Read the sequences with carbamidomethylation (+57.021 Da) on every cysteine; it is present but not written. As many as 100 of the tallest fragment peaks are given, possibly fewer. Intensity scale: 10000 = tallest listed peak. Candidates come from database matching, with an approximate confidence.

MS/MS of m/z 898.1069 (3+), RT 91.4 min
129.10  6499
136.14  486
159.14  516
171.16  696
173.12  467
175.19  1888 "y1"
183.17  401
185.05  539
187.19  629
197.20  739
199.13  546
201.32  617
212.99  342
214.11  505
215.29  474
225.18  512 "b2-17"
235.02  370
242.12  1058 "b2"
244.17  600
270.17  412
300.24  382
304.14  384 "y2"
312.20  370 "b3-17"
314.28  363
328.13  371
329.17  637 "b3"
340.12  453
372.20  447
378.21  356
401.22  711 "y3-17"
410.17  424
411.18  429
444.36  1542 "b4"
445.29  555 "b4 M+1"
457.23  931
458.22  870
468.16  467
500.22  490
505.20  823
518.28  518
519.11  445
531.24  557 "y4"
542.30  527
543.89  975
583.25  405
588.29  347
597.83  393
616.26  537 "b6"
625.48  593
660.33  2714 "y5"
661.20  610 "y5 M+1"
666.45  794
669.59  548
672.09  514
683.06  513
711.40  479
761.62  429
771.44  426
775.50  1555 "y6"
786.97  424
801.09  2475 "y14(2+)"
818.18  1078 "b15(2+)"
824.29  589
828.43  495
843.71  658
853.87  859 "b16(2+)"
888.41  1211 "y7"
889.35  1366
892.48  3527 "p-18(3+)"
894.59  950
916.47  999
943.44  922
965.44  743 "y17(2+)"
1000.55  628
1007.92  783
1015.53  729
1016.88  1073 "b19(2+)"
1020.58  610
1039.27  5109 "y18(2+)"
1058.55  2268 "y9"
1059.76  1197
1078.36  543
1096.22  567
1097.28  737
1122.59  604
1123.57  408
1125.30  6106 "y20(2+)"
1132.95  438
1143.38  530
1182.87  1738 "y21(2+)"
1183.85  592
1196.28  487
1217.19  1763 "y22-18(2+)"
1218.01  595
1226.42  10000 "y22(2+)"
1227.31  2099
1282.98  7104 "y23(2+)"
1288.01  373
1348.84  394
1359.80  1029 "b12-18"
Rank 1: KLSDGDFTLDREAADAVLDEINER (confidence 99%)
Molecular formula: C113H182N32O44 | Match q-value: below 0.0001 | Protein match: Electron transfer flavoprotein subunit beta (etfB, I7G6A9) | Position in protein: 19-42 | Species: Mycolicibacterium smegmatis | Precursor neutral mass: 2691.299 Da

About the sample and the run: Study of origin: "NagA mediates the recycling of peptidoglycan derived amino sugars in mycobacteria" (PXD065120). Organism: Mycolicibacterium smegmatis. Recorded for this sample: material: whole cells; medium: Middlebrook 7H9; time: mid-exponential phase (OD600 0.8); genotype: wild type. Proteins were cut into peptides with trypsin. The instrument used was Orbitrap Fusion. Fragment m/z values are accurate only to about 0.5.